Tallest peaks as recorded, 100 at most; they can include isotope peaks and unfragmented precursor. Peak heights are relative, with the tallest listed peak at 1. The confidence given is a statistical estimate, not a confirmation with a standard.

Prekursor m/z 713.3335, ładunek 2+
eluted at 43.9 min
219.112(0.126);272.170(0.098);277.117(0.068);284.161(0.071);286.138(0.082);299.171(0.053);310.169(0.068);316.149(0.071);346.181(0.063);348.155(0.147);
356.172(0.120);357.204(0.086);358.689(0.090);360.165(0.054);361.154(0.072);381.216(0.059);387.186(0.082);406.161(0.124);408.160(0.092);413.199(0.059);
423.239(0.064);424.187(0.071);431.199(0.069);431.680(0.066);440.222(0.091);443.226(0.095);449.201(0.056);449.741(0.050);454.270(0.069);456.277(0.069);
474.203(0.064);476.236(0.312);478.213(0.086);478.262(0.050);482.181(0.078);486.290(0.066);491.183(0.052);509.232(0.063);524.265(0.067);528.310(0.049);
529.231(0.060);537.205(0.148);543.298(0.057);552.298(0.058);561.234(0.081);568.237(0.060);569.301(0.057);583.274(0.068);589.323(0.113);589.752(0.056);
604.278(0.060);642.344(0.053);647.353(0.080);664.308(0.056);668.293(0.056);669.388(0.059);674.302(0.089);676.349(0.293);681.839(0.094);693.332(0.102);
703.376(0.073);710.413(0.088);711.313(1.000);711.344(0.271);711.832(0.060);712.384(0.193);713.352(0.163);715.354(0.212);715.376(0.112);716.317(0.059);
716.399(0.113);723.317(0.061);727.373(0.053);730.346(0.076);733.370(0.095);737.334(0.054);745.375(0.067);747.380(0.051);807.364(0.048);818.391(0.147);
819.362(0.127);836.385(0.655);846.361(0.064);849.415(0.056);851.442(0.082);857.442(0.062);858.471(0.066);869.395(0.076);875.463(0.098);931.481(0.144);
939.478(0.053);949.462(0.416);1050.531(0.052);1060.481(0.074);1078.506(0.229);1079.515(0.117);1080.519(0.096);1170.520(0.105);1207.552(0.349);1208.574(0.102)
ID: AFEEIC[Carbamidomethyl]SIAEEK (99%)
Modified residues: carbamidomethylation on C6 | Elemental formula: C61H96N14O23S | Calculated monoisotopic mass: 1424.6493 Da | Error: +2.2 ppm | Share of listed intensity explained: 30% | Bond coverage: 7 of 11 | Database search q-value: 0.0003 | Observed mass: 1424.652 Da | Residues whose order the peaks leave open: A1-F2, A9-K12
Interpreted peaks: 219.112 b2, 348.155 b3, 361.154 internal-IC[Carbamidomethyl]S, 387.186 y3-H2O, 406.161 internal-FEE, 476.236 y4, 589.323 y5, 604.278 y10++, 676.349 y6, 819.362 y7-NH3, 836.385 y7, 949.462 y8, 1078.506 y9, 1079.515 y9 isotope, 1080.519 y9 2nd isotope, 1207.552 y10

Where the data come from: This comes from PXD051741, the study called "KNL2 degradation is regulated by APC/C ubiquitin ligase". Source species: Arabidopsis thaliana. The sample: extract: IgG bead affinity purification, in-gel tryptic digest. Protease for the digest: trypsin. Measurements were performed with maXis as the instrument.